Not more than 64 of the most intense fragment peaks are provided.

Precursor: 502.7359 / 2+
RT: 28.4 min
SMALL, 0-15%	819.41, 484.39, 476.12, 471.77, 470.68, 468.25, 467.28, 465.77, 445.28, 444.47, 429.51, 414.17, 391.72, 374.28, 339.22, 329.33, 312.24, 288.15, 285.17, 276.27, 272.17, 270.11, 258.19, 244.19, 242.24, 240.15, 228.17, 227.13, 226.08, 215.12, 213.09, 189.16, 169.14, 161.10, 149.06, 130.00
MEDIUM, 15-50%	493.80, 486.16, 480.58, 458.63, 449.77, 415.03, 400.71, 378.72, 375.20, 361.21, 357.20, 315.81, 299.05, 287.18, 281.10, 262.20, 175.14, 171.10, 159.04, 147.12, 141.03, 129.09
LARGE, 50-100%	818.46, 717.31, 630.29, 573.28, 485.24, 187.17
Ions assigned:
  175.14 y1 +R
  262.20 y2 +S
  361.21 y3 +V
  476.12 y4 +D
  573.28 y5 +P
  287.18 y5 2+
  630.29 y6 +G
  315.81 y6 2+
  717.31 y7 +S
  818.46 y8 +T
  187.17 b2 +GE
  288.15 b3 +T
  375.20 b4 +S
  244.19 y2-H2O
  169.14 b2-H2O
  270.11 b3-H2O
  357.20 b4-H2O
  414.17 b5-H2O
  159.04 a2
  493.80 precursor-H2O 2+
  819.41 y8 isotope
Peptide: GETSGPDVSR [almost certain, 99%]
Calculated monoisotopic mass: 1003.4571 Da
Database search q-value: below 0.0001
Order taken from the database: G1-E2

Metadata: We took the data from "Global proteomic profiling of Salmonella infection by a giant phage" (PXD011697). The sample was obtained from Salmonella phage SPN3US. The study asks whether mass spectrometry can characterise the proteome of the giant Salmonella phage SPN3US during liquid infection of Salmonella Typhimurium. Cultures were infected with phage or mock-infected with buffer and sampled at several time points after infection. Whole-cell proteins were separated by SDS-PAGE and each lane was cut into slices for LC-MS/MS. Experimental condition: material: cells; medium: M9CA medium with glucose. The enzyme used for digestion was trypsin. The instrument in this experiment was Orbitrap Fusion Lumos. MS2 resolution: low (0.5 m/z tolerance).